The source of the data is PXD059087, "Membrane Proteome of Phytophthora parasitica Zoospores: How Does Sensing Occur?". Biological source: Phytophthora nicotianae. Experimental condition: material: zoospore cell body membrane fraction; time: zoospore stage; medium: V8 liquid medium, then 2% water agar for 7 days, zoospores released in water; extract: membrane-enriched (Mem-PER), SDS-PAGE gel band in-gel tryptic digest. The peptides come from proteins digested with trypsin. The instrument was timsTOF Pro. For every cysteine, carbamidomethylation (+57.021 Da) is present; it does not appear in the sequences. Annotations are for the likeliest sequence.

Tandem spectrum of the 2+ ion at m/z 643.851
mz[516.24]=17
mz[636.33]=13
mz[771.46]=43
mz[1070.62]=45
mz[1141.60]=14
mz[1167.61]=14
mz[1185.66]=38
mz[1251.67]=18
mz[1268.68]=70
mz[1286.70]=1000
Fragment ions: y7 (771.46), y10 +GNK (1070.62), y11 +N(deam) (1185.66), b5 (516.24), precursor (1286.70)
What it could be: {"TN(deam)GNKPLTLAEK": "good"}
Modifications: deamidation on N2
Calculated monoisotopic mass: 1285.6878 Da
Matched intensity: 90%
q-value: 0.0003